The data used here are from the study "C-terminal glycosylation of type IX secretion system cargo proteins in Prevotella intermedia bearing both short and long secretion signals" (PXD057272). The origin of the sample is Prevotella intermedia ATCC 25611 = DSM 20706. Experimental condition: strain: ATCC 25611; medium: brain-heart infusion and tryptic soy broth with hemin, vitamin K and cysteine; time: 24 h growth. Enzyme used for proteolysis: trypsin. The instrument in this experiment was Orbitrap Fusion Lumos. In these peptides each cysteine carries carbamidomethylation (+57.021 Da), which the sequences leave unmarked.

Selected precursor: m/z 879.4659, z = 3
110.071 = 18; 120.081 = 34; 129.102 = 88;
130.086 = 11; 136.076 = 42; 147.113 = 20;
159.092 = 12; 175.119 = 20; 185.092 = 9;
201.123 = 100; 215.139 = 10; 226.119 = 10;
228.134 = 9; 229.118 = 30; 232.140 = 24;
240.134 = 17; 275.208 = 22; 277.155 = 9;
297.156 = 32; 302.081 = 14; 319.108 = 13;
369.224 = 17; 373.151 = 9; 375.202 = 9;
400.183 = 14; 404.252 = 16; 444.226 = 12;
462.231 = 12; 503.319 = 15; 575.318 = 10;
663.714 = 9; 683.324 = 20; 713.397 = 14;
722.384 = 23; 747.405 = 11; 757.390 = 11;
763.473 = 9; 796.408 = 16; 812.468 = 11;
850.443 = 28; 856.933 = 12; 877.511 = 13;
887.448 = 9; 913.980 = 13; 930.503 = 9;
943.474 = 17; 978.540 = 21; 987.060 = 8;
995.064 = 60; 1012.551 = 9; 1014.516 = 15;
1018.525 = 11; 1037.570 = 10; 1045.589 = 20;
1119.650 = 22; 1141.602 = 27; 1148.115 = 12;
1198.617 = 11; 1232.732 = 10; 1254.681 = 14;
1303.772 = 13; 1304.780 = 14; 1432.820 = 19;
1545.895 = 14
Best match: DLNGM(+15.99)TPAQFLEALNKNFIVEKK, confident
Mods: oxidation on M5; Calculated monoisotopic mass: 2635.3680 Da; Error: +3.0 ppm; Cleavages seen: 15 of 22; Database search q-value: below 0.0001
Peaks accounted for:
110.071 = 18 ?; 120.081 = 34 immonium F; 129.102 = 88 y1-H2O;
130.086 = 11 y1-NH3; 136.076 = 42 ?; 147.113 = 20 y1;
159.092 = 12 ?; 175.119 = 20 ?; 185.092 = 9 ?;
201.123 = 100 a2; 215.139 = 10 ?; 226.119 = 10 ?;
228.134 = 9 ?; 229.118 = 30 b2; 232.140 = 24 ?;
240.134 = 17 ?; 275.208 = 22 y2; 277.155 = 9 ?;
297.156 = 32 internal PAQ; 302.081 = 14 ?; 319.108 = 13 internal NGM(+15.99);
369.224 = 17 ?; 373.151 = 9 ?; 375.202 = 9 internal NFI;
400.183 = 14 b4; 404.252 = 16 y3; 444.226 = 12 internal PAQF;
462.231 = 12 ?; 503.319 = 15 y4; 575.318 = 10 ?;
663.714 = 9 ?; 683.324 = 20 ?; 713.397 = 14 ?;
722.384 = 23 ?; 747.405 = 11 ?; 757.390 = 11 ?;
763.473 = 9 y6; 796.408 = 16 ?; 812.468 = 11 ?;
850.443 = 28 ?; 856.933 = 12 ?; 877.511 = 13 y7;
887.448 = 9 ?; 913.980 = 13 ?; 930.503 = 9 ?;
943.474 = 17 ?; 978.540 = 21 ?; 987.060 = 8 ?;
995.064 = 60 y17 2+; 1012.551 = 9 ?; 1014.516 = 15 ?;
1018.525 = 11 ?; 1037.570 = 10 ?; 1045.589 = 20 y18 2+;
1119.650 = 22 y9; 1141.602 = 27 ?; 1148.115 = 12 ?;
1198.617 = 11 ?; 1232.732 = 10 y10; 1254.681 = 14 ?;
1303.772 = 13 y11; 1304.780 = 14 y11 isotope; 1432.820 = 19 y12;
1545.895 = 14 y13
Another precursor seems to contribute: KLGEWVVINTNELYKQFLTEGR, charge 3, m/z 879.80; its peaks: 175.119: y1, 232.140: y2, 462.231: y4, 575.318: y5, 713.397: b6, 722.384: y6, 812.468: b7, 850.443: y7, 978.540: y8, 1141.602: y9, 1254.681: b11